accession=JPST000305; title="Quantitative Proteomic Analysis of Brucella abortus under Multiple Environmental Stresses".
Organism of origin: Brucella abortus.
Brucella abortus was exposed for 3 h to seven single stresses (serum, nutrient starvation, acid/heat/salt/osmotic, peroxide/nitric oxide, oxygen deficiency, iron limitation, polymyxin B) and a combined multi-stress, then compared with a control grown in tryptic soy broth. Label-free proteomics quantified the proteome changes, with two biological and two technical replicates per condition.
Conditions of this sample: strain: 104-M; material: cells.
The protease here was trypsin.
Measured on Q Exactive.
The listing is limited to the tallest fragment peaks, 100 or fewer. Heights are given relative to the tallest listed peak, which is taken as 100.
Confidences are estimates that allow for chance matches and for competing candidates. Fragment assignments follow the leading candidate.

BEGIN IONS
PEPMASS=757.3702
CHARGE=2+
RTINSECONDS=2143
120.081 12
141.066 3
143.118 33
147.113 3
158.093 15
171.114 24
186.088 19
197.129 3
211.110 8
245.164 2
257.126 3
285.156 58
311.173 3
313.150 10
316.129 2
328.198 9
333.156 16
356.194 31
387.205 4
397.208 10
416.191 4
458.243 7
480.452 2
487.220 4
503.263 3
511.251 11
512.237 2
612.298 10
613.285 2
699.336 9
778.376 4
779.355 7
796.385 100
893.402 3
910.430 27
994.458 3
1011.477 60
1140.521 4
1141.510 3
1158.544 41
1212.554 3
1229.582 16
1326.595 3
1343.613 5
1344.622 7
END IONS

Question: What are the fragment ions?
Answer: 147.113 y1 +K, 397.208 y3 +SY, 511.251 y4 +N, 612.298 y5 +T, 699.336 y6 +S, 796.385 y7 +P, 910.430 y8 +N, 1011.477 y9 +T, 1158.544 y10 +F, 1229.582 y11 +A, 1343.613 y12 +N, 171.114 b2 +AV, 285.156 b3 +N, 356.194 b4 +A, 503.263 b5 +F, 778.376 y7-18, 779.355 y7-17, 893.402 y8-17, 994.458 y9-17, 1141.510 y10-17, 1212.554 y11-17, 1326.595 y12-17, 143.118 a2, 328.198 a4, 158.093 int NA-28, 186.088 int NA, 313.150 int TNP, 333.156 int NAF, 120.081 F immonium, 1344.622 y12 M+1

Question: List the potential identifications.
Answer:
#1 AVNAFTNPSTNSYK, almost certain

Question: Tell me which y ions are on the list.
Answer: y1, y3, y4, y5, y6, y7, y8, y9, y10, y11 and y12.

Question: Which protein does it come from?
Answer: Glutamine synthetase (glnA, Q57DC5), residues 308 to 321.